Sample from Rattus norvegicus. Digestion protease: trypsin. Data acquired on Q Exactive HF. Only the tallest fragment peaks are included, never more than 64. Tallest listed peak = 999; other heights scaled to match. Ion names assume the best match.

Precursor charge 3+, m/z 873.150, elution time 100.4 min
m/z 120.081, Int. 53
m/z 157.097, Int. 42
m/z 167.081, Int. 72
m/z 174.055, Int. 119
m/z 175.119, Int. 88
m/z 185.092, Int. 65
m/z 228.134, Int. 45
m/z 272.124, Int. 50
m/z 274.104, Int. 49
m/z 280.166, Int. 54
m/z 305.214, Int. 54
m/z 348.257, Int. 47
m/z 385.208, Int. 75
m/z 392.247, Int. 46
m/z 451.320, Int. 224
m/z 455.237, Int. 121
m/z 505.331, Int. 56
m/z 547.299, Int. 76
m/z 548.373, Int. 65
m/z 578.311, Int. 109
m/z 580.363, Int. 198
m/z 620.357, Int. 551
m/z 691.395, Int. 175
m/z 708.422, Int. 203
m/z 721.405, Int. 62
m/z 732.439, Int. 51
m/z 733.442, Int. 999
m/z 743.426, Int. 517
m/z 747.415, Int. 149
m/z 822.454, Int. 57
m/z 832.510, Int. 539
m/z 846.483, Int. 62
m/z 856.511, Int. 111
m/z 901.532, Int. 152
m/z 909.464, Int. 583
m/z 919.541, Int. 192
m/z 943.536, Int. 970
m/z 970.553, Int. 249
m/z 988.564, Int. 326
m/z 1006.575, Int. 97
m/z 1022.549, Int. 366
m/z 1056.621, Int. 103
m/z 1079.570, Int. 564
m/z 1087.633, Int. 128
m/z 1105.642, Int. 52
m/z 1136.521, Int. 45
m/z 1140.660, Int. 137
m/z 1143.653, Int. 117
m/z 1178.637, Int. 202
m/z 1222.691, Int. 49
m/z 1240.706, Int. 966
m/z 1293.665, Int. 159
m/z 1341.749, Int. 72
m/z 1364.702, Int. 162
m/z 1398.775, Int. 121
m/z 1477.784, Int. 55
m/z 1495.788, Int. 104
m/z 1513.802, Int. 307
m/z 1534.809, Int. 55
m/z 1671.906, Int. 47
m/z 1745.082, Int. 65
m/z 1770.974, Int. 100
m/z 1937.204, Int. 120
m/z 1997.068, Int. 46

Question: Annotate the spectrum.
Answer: GVD internal 272.124, tag ion 305.214, LGVD internal 385.208, y1 451.320, b3 578.311, y2 580.363, b4 691.395, y3 743.426, y13-NH3^2 846.483, y4 856.511, b5 909.464, y5 970.553, b6 1022.549, b7 1079.570, y7 1140.660, b8 1178.637, b9 1293.665, b10 1364.702, b11 1477.784, b12 1534.809

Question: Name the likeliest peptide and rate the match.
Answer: [TMTpro]-GTDLW[Dioxidation]LGVDALGLNIYEK[TMTpro] (confidence 90%)

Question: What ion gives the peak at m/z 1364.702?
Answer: The ion at m/z 1364.702 is b10, corresponding to the first 10 residues (GTDLWLGVDA), charge 1+.

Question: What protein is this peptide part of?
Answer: Ezrin (Ezr, P31977), residues 213 to 230.

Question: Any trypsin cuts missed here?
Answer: The peptide contains none.

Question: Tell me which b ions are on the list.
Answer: b3, b4, b5, b6, b7, b8, b9, b10, b11 and b12.